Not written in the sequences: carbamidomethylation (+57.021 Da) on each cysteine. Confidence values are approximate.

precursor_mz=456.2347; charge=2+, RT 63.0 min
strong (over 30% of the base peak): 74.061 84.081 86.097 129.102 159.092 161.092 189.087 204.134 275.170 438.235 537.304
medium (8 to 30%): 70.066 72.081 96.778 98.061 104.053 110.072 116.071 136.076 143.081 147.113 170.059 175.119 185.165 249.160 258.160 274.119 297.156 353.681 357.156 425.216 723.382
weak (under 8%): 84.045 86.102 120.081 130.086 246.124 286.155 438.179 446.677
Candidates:
- TSWVYAGK 0.99
Chemical formula: C43H62N10O12; Calculated mass: 910.4549 Da; Precursor mass error: -0.0 ppm; Share of listed intensity explained: 69%; Backbone bonds with an ion: 6 of 7; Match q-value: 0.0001; From protein: dTDP-4-dehydrorhamnose reductase (rfbD, P37760); Position in protein: 151-158; Organism: Escherichia coli; Neutral mass: 910.455 Da; Order taken from the database: T1-S2
Peaks accounted for: {"y1": 147.113, "y2": 204.134, "y3": 275.170, "y4": 438.235, "y5": 537.304, "y6": 723.382, "b2": 189.087, "y1-H2O": 129.102, "y1-NH3": 130.086, "y6-NH3(2+)": 353.681, "b3-H2O": 357.156, "a1": 74.061, "a2": 161.092, "int(SW-CO)": 246.124, "int(WV-CO)": 258.160, "int(SW)": 274.119, "int(WV)": 286.155, "Imm-V": 72.081, "Imm-K-NH3": 84.081, "Imm-Y": 136.076, "Imm-W": 159.092}

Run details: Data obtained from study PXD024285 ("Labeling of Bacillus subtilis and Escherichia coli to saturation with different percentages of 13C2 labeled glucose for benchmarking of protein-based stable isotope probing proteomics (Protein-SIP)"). Organisms in this study: Escherichia coli and Bacillus subtilis subsp. subtilis 6051-HGW. Recorded for this sample: strain: K12; material: cells; medium: M9 minimal medium with glucose; treatment: glucose-2-13C labeling; dose: 0% 13C2 glucose (natural abundance). Enzyme used for proteolysis: trypsin. These are HCD spectra acquired on Q Exactive Plus.